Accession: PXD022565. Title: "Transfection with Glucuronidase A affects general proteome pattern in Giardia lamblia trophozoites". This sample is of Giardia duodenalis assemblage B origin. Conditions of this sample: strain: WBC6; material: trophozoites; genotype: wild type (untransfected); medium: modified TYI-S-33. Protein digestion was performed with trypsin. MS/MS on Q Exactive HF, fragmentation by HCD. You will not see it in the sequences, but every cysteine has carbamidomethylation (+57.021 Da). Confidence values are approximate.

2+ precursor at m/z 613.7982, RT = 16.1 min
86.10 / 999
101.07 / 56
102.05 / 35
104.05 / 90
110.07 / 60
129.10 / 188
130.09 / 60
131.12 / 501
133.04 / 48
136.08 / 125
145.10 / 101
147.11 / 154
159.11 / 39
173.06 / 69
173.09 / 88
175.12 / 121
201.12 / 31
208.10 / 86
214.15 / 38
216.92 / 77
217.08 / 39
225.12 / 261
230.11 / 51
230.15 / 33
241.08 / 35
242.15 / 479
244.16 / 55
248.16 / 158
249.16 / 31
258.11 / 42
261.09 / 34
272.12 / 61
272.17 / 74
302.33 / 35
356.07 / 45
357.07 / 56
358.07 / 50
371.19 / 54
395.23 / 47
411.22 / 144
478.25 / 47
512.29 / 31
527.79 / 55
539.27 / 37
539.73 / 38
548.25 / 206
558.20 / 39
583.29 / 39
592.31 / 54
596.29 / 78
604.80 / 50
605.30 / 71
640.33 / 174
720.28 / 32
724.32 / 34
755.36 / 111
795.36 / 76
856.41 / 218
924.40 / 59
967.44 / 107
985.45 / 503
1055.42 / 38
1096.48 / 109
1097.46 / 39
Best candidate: LQETDTQYTK (0.99)
PTMs: none
Chemical formula: C52H83N13O21
Mass error: -0.7 ppm
Matched intensity: 64%
Bond coverage: 7 of 9
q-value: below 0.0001
Precursor neutral mass: 1225.582 Da
What each peak is: 86.10 = L/I immonium, 985.45 = y8, 242.15 = b2, 225.12 = b2-NH3, 856.41 = y7, 548.25 = y9-H2O^2, 129.10 = y1-H2O, 640.33 = y5, 248.16 = y2, 147.11 = y1, 411.22 = y3, 136.08 = Y immonium, 755.36 = y6, 1096.48 = y9-NH3, 967.44 = y8-H2O, 605.30 = precursor-H2O^2 iso1, 130.09 = y1-NH3, 101.07 = Q immonium, 371.19 = b3, 230.11 = int. TQ, 604.80 = precursor-H2O^2, 258.11 = int. QE, 217.08 = int. TD, 214.15 = a2, 102.05 = E immonium, 230.15 = y2-H2O